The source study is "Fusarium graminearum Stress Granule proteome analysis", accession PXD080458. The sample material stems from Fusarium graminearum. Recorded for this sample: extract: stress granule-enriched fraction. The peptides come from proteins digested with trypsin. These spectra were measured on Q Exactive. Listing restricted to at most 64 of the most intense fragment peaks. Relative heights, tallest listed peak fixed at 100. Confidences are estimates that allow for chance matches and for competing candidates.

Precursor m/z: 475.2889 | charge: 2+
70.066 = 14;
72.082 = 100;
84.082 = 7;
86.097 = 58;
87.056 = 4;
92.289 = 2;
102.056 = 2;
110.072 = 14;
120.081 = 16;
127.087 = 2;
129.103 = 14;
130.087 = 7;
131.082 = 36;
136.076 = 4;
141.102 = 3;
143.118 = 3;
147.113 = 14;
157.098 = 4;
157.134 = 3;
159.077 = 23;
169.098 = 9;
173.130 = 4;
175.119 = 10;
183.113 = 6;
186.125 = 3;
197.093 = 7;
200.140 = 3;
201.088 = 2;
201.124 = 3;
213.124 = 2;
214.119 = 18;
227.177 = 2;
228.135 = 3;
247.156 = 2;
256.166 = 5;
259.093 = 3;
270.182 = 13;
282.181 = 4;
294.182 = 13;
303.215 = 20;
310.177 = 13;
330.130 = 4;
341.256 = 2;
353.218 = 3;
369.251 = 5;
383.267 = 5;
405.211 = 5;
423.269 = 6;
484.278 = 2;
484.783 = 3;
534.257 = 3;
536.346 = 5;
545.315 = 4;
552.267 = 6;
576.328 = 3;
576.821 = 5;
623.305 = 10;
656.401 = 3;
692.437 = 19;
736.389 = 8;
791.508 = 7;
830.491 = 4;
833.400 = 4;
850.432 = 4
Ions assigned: 147.113 (y1+); 310.177 (y2+); 536.346 (y4+); 692.437 (y6+); 791.508 (y7+); 159.077 (b2+); 129.103 (y1-H2O+); 130.087 (y1-NH3+); 131.082 (a2+); 157.098 (int. VG); 227.177 (int. II); 228.135 (int. AVG); 256.166 (int. VGV); 270.182 (int. GVI); 369.251 (int. VGVI); 383.267 (int. GVII); 72.082 (imm V); 84.082 (imm K-NH3); 86.097 (imm L/I); 136.076 (imm Y)
Likeliest peptide: SAVGVIIYK
Confidence: high, 99%
Molecular formula: C45H76N10O12 | Precursor mass error: -1.2 ppm | Matched intensity: 57% | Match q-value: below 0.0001 | Protein match: 60S ribosomal protein L21-A (FUG_LOCUS251698, A0A2H3H4E2) | Taxon: Gibberella zeae | Residues the ladder does not order: S1-A2, G4-V5